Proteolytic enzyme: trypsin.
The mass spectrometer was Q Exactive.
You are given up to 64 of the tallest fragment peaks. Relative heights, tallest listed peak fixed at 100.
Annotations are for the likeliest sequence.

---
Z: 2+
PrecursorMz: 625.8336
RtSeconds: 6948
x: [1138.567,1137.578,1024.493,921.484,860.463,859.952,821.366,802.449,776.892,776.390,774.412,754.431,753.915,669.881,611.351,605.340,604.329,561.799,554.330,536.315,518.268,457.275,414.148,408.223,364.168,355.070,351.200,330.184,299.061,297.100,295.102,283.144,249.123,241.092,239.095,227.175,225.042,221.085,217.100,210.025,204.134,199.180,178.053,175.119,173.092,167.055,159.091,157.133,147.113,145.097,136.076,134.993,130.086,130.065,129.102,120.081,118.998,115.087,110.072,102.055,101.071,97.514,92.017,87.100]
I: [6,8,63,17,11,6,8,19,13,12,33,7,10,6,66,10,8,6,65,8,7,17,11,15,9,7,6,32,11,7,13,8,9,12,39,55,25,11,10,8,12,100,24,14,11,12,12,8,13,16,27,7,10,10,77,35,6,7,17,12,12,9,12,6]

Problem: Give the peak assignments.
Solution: y(1) +K = 147.113, y(2) +G = 204.134, y(5) +PGV = 457.275, y(6) +P = 554.330, y(7) +G = 611.351, y(8) +Y = 774.412, y(9) +F = 921.484, y(10) +C = 1024.493, y(11) +L = 1137.578, b(2) +IL = 227.175, b(3) +C = 330.184, y(1)-H2O = 129.102, y(1)-NH3 = 130.086, a(2) = 199.180, internal LC = 217.100, internal PPGV = 351.200, internal LCF = 364.168, internal PPGVG = 408.223, internal CFY = 414.148, imm(F) = 120.081, imm(Y) = 136.076

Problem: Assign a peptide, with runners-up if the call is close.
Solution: ILCFYGPPGVGK - 99%

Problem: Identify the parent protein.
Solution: Lon protease homolog, mitochondrial (LONP1, P36776, Homo sapiens), residues 518 to 529.

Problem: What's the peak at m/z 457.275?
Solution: m/z: 457.275 | Ion: y(5) | Description: the last 5 residues (PGVGK), charge 1+